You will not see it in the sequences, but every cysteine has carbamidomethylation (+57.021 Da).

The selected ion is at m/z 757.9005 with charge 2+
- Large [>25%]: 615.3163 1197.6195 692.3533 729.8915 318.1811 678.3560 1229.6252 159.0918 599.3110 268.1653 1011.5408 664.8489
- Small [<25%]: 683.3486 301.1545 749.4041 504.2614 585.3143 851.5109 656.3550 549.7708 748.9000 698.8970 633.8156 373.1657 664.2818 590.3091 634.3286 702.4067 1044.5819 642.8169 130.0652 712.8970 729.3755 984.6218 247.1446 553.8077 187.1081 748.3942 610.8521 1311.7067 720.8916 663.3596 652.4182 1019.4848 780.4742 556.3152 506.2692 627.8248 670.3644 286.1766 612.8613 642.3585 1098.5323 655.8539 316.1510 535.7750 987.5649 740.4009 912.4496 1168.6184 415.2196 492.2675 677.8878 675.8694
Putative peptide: VSVPLRQACWWL
Conf.: 99%
Modifications: only the fixed ones
Molecular formula: C71H107N19O16S
Theoretical neutral mass: 1513.7864 Da
Matched intensity: 61%
Bonds covered: 9 of 11
Measured neutral mass: 1513.786 Da
Ion assignments: 159.0918 -> immonium W | 187.1081 -> b2 | 268.1653 -> b3-18 | 286.1766 -> b3 | 318.1811 -> y2 | 373.1657 -> internal-WW | 504.2614 -> y3 | 506.2692 -> b9^2 | 590.3091 -> b10-18^2 | 599.3110 -> b10^2 | 615.3163 -> y9^2 | 652.4182 -> b6 | 664.8489 -> y10^2 | 683.3486 -> b11-18^2 | 692.3533 -> b11^2 | 748.9000 -> parent-18^2 | 749.4041 -> parent-18^2 13C | 780.4742 -> b7 | 851.5109 -> b8 | 1011.5408 -> b9 | 1019.4848 -> y7 | 1197.6195 -> b10 | 1229.6252 -> y9

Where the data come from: The sample: run type: standard. Tandem mass spectra were obtained by HCD. Material: synthetic peptides.